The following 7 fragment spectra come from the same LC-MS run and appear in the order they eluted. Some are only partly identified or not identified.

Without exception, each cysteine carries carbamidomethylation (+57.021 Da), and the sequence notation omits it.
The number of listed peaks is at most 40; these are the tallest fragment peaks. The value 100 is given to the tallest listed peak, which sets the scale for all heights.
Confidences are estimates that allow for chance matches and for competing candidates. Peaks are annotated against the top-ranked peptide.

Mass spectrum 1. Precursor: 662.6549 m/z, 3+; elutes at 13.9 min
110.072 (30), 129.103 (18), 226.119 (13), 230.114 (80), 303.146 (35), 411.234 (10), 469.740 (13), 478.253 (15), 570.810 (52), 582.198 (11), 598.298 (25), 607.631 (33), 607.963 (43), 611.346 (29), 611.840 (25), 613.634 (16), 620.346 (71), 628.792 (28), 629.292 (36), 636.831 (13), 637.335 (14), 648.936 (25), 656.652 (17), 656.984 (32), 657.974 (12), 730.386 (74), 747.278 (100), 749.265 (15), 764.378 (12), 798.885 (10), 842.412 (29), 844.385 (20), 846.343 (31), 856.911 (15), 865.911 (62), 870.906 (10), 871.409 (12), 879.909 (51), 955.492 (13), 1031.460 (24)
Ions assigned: nothing assigned
Plausible peptides: no confident match

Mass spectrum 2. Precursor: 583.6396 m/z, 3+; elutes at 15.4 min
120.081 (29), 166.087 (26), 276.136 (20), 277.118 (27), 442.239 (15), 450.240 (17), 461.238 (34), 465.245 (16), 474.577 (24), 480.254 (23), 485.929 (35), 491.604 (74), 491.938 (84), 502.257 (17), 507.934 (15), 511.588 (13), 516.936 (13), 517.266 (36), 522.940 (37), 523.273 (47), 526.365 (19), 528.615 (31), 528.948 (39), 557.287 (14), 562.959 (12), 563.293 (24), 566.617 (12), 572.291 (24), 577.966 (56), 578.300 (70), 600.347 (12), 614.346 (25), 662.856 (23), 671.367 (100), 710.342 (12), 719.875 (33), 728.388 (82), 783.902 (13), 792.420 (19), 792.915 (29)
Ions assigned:
- 120.08: immonium F
- 166.09: y1
- 276.14: y2-H2O
- 277.12: y2-NH3
- 450.24: b7++
- 577.97: precursor-NH3+++
- 578.30: precursor-NH3+++ 13C
- 614.35: b10++
- 662.86: b11-NH3++
- 671.37: b11++
- 719.88: b12-NH3++
- 728.39: b12++
- 783.90: b13-NH3++
- 792.42: b13++
- 792.92: b13++ 13C
Plausible peptides: {"SREREQIKSLNNQF": "very likely"}
Modified residues: none
Precursor mass error: +0.2 ppm
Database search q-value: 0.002
Residues whose order the peaks leave open: S1-I7, K8-L10

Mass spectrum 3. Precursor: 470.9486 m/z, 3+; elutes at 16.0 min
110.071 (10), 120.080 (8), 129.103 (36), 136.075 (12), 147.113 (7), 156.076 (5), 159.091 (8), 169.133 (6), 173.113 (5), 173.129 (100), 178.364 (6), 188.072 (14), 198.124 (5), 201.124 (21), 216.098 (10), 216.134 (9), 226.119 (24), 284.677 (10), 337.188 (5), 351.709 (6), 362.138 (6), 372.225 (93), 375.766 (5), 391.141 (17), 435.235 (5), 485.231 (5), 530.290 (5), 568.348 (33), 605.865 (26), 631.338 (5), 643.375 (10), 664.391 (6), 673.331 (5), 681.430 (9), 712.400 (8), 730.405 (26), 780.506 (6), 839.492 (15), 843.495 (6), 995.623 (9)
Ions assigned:
- 129.10: y1-H2O
- 147.11: y1
- 173.13: a2
- 198.12: int PQ-CO
- 201.12: b2
- 216.10: int SQ
- 216.13: int SK
- 226.12: int PQ
- 284.68: y5++
- 372.23: y3
- 485.23: b5-H2O
- 568.35: y5
- 605.87: y11++
- 631.34: b6
- 681.43: y6
- 712.40: b7-H2O
- 730.41: b7
- 780.51: y7
- 843.50: b8
- 995.62: y9
Plausible peptides: {"SLSQSKVLPVPQK": "near certain"}
Modified residues: none
Precursor mass error: -0.2 ppm
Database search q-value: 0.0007
Residues whose order the peaks leave open: S1-L2, S3-Q4, S5-K6, P9-V10, P11-Q12

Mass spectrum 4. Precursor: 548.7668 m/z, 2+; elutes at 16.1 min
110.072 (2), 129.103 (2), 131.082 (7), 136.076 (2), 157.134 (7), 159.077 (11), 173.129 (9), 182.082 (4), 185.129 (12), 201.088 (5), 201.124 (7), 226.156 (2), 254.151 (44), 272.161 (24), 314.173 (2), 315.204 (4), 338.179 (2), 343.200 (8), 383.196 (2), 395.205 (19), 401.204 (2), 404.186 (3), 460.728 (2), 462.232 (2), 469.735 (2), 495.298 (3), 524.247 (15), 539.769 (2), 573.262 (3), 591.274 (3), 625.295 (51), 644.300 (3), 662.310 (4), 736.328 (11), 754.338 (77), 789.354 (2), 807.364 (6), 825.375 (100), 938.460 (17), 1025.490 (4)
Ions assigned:
- 131.08: a2
- 136.08: immonium Y
- 157.13: int LA-CO
- 159.08: b2
- 173.13: int SL-CO
- 182.08: y1
- 185.13: int LA
- 201.09: int AE
- 201.12: int SL
- 254.15: b3-H2O
- 272.16: b3
- 314.17: int LAE
- 315.20: a4
- 343.20: b4
- 395.21: y3
- 401.20: int SLAE
- 404.19: y7-H2O++
- 460.73: y8-H2O++
- 469.74: y8++
- 524.25: y4
- 539.77: precursor-H2O++
- 625.30: y5
- 736.33: y6-H2O
- 754.34: y6
- 807.36: y7-H2O
- 825.38: y7
- 938.46: y8
- 1025.49: y9
Plausible peptides: {"ASLAETEGRY": "near certain"}
Modified residues: none
Precursor mass error: -0.6 ppm
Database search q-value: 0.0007
Residues whose order the peaks leave open: G8-R9

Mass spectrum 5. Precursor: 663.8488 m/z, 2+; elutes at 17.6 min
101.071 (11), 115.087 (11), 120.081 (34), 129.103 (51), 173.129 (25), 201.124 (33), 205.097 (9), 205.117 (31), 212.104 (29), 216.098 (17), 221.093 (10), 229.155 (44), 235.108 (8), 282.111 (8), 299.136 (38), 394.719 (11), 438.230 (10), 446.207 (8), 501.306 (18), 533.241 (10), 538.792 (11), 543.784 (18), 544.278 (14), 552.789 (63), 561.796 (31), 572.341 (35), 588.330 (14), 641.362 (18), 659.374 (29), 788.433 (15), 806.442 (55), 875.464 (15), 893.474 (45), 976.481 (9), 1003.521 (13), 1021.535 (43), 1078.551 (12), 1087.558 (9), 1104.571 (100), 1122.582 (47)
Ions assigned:
- 101.07: immonium Q
- 120.08: immonium F
- 173.13: int LS-CO
- 201.12: int LS
- 205.12: y2
- 216.10: int SQ
- 235.11: int SF
- 394.72: b8-H2O++
- 501.31: b5
- 552.79: b11-H2O++
- 561.80: b11++
- 572.34: b6
- 641.36: b7-H2O
- 659.37: b7
- 788.43: b8-H2O
- 806.44: b8
- 875.46: b9-H2O
- 893.47: b9
- 1003.52: b10-H2O
- 1021.54: b10
- 1104.57: b11-H2O
- 1122.58: b11
Plausible peptides: {"KLSTAASFSQTVS": "near certain"}
Modified residues: none
Precursor mass error: +0.3 ppm
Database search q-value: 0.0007
Residues whose order the peaks leave open: K1-A5, V12-S13

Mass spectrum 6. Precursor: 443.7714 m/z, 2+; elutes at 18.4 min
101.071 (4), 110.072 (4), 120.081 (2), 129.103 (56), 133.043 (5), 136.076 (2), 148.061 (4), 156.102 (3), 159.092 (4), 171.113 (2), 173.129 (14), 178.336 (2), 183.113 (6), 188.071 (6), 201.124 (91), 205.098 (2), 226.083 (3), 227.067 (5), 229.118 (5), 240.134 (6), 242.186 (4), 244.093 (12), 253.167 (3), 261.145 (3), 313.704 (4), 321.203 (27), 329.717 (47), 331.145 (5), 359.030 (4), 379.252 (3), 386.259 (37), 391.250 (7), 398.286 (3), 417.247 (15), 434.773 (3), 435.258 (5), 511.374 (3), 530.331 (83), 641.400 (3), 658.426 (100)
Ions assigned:
- 148.06: y1
- 201.12: a2
- 229.12: b2
- 242.19: int IK
- 261.15: y2
- 313.70: b5++
- 321.20: y5-NH3++
- 329.72: y5++
- 386.26: y6++
- 398.29: int KIR
- 417.25: y3
- 435.26: precursor-NH3++
- 511.37: int IKIR
- 530.33: y4
- 641.40: y5-NH3
- 658.43: y5
Plausible peptides: {"DIKIRLE": "near certain"}
Modified residues: none
Precursor mass error: -0.1 ppm
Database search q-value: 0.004
Residues whose order the peaks leave open: none

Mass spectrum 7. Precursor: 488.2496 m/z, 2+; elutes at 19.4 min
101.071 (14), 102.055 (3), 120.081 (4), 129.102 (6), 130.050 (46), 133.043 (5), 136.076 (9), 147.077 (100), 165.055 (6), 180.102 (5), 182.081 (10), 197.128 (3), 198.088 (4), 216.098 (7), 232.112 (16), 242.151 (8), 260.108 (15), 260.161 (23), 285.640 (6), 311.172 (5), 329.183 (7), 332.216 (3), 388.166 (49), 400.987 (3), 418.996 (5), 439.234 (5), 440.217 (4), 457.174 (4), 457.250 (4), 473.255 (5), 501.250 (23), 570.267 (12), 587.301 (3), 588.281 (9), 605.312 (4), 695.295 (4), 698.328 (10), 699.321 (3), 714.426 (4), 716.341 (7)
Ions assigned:
- 101.07: immonium Q
- 130.05: y1-NH3
- 133.04: a1
- 147.08: y1
- 198.09: int SQ-H2O
- 216.10: int SQ
- 232.11: a2
- 242.15: y2-H2O
- 260.11: b2
- 260.16: y2
- 311.17: int QLS-H2O
- 329.18: int QLS
- 388.17: b3
- 473.26: a4
- 501.25: b4
- 570.27: b5-H2O
- 588.28: b5
- 698.33: b6-H2O
- 699.32: b6-NH3
- 716.34: b6
Plausible peptides: {"CVQLSQIQ": "near certain"}
Modified residues: only the fixed ones
Precursor mass error: -0.9 ppm
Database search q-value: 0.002
Residues whose order the peaks leave open: C1-V2

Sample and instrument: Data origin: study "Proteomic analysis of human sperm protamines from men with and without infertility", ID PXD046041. The sample is from Homo sapiens. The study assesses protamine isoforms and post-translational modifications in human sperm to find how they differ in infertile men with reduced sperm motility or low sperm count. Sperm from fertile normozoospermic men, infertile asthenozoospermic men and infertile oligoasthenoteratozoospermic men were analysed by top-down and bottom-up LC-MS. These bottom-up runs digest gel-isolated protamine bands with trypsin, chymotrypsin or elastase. Sample details: material: sperm; extract: acid-extracted protamines, gel bands of protamine 1 and 2. Protease: chymotrypsin. The peptides were measured on Orbitrap Fusion Lumos.